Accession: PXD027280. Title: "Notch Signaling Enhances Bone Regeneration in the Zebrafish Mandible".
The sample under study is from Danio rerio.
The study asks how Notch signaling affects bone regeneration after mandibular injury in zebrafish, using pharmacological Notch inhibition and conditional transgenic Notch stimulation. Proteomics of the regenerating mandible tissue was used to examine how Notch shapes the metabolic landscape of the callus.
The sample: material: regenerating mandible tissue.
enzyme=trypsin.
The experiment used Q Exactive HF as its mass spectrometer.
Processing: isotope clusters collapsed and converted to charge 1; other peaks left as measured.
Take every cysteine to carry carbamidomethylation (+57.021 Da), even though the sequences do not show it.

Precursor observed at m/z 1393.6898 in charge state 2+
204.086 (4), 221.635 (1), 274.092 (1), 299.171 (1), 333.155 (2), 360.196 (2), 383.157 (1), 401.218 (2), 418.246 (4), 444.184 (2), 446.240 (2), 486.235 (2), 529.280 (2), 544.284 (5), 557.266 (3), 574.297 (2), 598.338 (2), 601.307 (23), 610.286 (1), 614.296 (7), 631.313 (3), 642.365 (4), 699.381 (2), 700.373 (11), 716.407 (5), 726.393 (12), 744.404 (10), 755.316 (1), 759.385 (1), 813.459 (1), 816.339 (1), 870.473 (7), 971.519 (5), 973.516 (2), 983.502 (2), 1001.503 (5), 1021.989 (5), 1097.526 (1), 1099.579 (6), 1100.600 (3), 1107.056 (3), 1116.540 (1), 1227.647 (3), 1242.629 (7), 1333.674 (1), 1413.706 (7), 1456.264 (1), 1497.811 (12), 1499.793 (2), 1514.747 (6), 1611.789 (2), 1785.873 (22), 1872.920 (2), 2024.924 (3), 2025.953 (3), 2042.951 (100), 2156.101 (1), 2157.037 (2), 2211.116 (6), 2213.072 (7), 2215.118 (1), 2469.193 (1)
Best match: GFAGLQGLP[Oxidation]GSP[Oxidation]GTTGEQGATGIVGPSGQR (75%)
Precursor neutral mass: 2785.365 Da
Peak assignments:
204.086 4 ?
221.635 1 ?
274.092 1 ?
299.171 1 int GLQ
333.155 2 b4
360.196 2 y3
383.157 1 ?
401.218 2 ?
418.246 4 a5
444.184 2 ?
446.240 2 b5
486.235 2 ?
529.280 2 ?
544.284 5 y5
557.266 3 b6-NH3
574.297 2 b6
598.338 2 ?
601.307 23 y6
610.286 1 ?
614.296 7 b7-NH3
631.313 3 b7
642.365 4 ?
699.381 2 ?
700.373 11 y7
716.407 5 a8
726.393 12 b8-H2O
744.404 10 b8
755.316 1 ?
759.385 1 ?
813.459 1 y8
816.339 1 ?
870.473 7 y9
971.519 5 y10
973.516 2 ?
983.502 2 b11-H2O
1001.503 5 b11
1021.989 5 y22 2+
1097.526 1 b12-NH3
1099.579 6 y12
1100.600 3 ?
1107.056 3 y24 2+
1116.540 1 ?
1227.647 3 y13
1242.629 7 ?
1333.674 1 ?
1413.706 7 y15
1456.264 1 ?
1497.811 12 ?
1499.793 2 ?
1514.747 6 y16
1611.789 2 ?
1785.873 22 y19
1872.920 2 y20
2024.924 3 y22-H2O
2025.953 3 y22-NH3
2042.951 100 y22
2156.101 1 ?
2157.037 2 ?
2211.116 6 ?
2213.072 7 y24
2215.118 1 ?
2469.193 1 ?